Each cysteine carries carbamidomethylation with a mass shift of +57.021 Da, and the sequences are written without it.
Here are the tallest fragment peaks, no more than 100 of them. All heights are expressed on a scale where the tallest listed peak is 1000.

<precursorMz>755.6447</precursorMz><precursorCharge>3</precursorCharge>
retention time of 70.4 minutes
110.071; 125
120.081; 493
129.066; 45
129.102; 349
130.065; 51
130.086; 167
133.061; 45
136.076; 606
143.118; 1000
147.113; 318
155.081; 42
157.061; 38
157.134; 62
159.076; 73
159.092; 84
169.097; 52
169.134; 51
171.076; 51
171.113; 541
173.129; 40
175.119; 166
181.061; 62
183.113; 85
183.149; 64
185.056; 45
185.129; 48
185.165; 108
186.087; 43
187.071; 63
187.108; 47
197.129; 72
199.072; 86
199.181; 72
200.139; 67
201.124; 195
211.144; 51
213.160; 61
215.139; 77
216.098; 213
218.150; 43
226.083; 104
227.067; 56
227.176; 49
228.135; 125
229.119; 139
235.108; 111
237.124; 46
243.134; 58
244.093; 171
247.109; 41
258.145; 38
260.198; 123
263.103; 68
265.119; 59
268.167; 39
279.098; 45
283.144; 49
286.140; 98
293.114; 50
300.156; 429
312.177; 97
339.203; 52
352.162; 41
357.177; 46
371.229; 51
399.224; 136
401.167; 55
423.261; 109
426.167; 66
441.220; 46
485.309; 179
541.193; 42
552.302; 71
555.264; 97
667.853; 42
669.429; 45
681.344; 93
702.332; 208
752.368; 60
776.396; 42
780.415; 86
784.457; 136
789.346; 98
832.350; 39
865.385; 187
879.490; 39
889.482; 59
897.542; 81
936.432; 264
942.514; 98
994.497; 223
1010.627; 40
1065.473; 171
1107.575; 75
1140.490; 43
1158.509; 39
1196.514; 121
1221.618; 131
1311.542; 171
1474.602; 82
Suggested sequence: NEDGLDFYDMEAYFNEHR
Posterior probability: 99%
Competing matches: none
Modifications: none | Molecular formula: C99H133N25O35S | Backbone bonds with an ion: 11 of 17 | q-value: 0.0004 | Precursor neutral mass: 2263.912 Da | Specificity: one end was not made by the enzyme | Residues whose order the peaks leave open: N1-E2, D3-F7, A12-Y13
Explained peaks:
ion	m/z
immonium H	110.071
immonium F	120.081
immonium Y	136.076
y1	175.119
a2	216.098
b2-18	226.083
b2-17	227.067
b2	244.093
int DGL	286.140
y2	312.177
int DGLD	401.167
int DFY	426.167
y3	441.220
int DFYD	541.193
y4	555.264
y5	702.332
y7	936.432
y8	1065.473
y9	1196.514
y10	1311.542
y11	1474.602

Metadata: Proteins were digested with trypsin. Mass spectrometer: Orbitrap Exploris 480. Fragmentation method: HCD.